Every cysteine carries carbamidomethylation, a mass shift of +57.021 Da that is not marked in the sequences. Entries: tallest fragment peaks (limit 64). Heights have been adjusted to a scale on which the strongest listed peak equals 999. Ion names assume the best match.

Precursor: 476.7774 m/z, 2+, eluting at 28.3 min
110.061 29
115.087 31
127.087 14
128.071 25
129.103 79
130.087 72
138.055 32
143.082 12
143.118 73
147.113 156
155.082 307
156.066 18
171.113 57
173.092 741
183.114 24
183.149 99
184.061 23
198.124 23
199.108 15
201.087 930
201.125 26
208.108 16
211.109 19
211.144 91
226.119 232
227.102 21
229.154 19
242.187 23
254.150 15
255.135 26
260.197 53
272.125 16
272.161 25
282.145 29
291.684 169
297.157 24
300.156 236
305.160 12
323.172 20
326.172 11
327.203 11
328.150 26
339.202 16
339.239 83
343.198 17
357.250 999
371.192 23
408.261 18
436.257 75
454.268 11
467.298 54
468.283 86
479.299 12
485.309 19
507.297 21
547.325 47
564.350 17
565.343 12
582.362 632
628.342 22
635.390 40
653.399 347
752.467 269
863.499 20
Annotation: y1 = 147.113, y2 = 260.197, y3 = 357.250, y4 = 485.309, y5 = 582.362, y5^2 = 291.684, y6 = 653.399, y6^2 = 327.203, y7 = 752.467, b2 = 201.087, b3 = 300.156, b4 = 371.192, y1-H2O = 129.103, y1-NH3 = 130.087, y2-H2O = 242.187, y3-H2O = 339.239, y4-H2O = 467.298, y4-NH3 = 468.283, y8-H2O = 863.499, b3-H2O = 282.145, a2 = 173.092, a3 = 272.161, a4 = 343.198, int. VA-CO = 143.118, int. VA = 171.113, int. PL-CO = 183.149, int. PQ-CO = 198.124, int. PL = 211.144, int. PQ = 226.119, int. APQ = 297.157, int. PQP = 323.172, int. QPL = 339.202, int. PQPL = 436.257
Proposed sequence: AEVAPQPLK
Reliability: secure, 99%
Next best: none
Modified residues: none
Molecular formula: C43H73N11O13
Theoretical neutral mass: 951.5389 Da
Precursor error: +1.4 ppm
Backbone bonds with an ion: 7 of 8
Protein match: Zinc finger and SCAN domain-containing protein 20 (ZSCAN20, P17040)
Protein positions: 191-199
Order not fixed by the main ion series: A1-E2

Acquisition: The biological source of the sample is Homo sapiens. How were the ions fragmented? By HCD.